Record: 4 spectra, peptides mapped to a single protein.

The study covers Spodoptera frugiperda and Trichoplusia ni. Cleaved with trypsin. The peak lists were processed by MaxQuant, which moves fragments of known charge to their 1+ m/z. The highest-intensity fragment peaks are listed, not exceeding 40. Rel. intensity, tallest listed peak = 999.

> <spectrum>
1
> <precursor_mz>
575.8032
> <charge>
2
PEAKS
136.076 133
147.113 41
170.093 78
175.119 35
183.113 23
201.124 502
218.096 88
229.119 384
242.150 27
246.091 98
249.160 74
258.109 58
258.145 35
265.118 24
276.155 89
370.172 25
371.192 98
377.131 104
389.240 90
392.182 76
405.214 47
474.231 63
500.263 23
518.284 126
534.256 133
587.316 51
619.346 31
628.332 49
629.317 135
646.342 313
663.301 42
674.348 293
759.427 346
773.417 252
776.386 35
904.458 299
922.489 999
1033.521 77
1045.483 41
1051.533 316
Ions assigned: y1 +K (147.11), y2 +E (276.16), y3 +I (389.24), y4 +E (518.28), y5 +Q (646.34), y6 +L (759.43), y7 +Y (922.49), y8 +E (1051.53), b2 +VE (229.12), b3 +Y (392.18), y2-H2O (258.15), y5-H2O (628.33), y5-NH3 (629.32), y8-H2O (1033.52), a2 (201.12), LQ internal (242.15), QE internal (258.11), LQE internal (371.19), YLQ internal (405.21), EYLQ internal (534.26), imm. Y (136.08)
Proposed peptide: VEYLQEIEK
Estimated confidence: very strong, 99%
Runners-up: none close

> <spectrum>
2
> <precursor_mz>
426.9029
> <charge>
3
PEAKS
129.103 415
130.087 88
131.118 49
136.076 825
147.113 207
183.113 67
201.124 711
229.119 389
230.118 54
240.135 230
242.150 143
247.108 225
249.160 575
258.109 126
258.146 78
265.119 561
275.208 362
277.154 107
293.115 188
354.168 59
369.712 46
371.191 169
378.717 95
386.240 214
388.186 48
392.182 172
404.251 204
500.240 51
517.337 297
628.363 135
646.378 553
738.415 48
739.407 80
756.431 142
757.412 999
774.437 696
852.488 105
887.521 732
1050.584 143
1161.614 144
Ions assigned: y1 +K (147.11), y2 +K (275.21), y3 +E (404.25), y4 +I (517.34), y5 +E (646.38), y6 +Q (774.44), y7 +L (887.52), y8 +Y (1050.58), b2 +VE (229.12), b3 +Y (392.18), y1-H2O (129.10), y1-NH3 (130.09), y3-H2O (386.24), y5-H2O (628.36), y6-H2O (756.43), y6-NH3 (757.41), y6-H2O 2+ (378.72), y9-H2O (1161.61), a2 (201.12), EK-H2O internal (240.14), LQ internal (242.15), YL-CO internal (249.16), QE internal (258.11), EK internal (258.15), EY-CO internal (265.12), YL internal (277.15), EY internal (293.12), LQE internal (371.19), imm. Y (136.08)
Proposed peptide: VEYLQEIEKK
Estimated confidence: very strong, 99%
Runners-up: none close

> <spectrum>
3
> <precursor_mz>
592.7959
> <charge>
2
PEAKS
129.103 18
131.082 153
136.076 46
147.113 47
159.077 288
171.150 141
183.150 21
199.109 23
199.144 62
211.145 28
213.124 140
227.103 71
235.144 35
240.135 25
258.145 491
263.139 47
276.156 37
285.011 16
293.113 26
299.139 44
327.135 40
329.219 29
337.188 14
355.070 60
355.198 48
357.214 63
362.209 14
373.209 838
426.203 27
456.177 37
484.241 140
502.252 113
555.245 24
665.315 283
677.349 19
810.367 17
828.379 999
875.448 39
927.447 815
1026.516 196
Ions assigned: y1 +K (147.11), y2 +E (276.16), y3 +P (373.21), y4 +E (502.25), y5 +Y (665.32), y6 +Y (828.38), y7 +V (927.45), y8 +V (1026.52), b2 +SA (159.08), b3 +V (258.15), b4 +V (357.21), y1-H2O (129.10), y3-H2O (355.20), y4-H2O (484.24), y6-H2O (810.37), b3-H2O (240.14), a2 (131.08), a4 (329.22), VV-CO internal (171.15), EP-CO internal (199.11), VV internal (199.14), EP internal (227.10), VY-CO internal (235.14), VY internal (263.14), YE internal (293.11), YY-CO internal (299.14), YY internal (327.14), VVY internal (362.21), VYY internal (426.20), YYE internal (456.18), VYYE internal (555.25), imm. Y (136.08)
Proposed peptide: SAVVYYEPEK
Estimated confidence: very strong, 99%
Runners-up: none close

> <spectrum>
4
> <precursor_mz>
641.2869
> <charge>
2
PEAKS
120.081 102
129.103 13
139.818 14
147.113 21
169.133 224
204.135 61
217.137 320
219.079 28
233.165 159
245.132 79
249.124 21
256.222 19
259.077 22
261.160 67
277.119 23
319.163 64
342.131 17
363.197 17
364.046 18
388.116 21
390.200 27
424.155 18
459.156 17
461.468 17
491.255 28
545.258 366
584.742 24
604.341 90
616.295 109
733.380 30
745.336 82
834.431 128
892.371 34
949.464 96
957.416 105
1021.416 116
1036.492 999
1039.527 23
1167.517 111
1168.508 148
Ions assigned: y1 +K (147.11), y2 +G (204.14), y3 +D (319.16), y5 +PE (545.26), y6 +A (616.30), y7 +E (745.34), y8 +M(ox) (892.37), y9 +E (1021.42), y10 2+ +F (584.74), b2 +IF (261.16), b3 +E (390.20), y1-H2O (129.10), y9-CH4SO (957.42), a2 (233.17), PED internal (342.13), FEM(ox) internal (424.16), imm. F (120.08)
Proposed peptide: IFEM(ox)EAPEDGK
Estimated confidence: very strong, 99%
Runners-up: none close

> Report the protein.
leucine--tRNA ligase (LOC113508534, A0A7E5X4Q3, Trichoplusia ni).

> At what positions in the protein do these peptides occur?
VEYLQEIEK (12-20), VEYLQEIEKK (12-21), IFEMEAPEDGK (31-41), SAVVYYEPEK (500-509).

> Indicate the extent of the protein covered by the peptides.
The peptides include 31 of the 1176 residues of the protein (3%).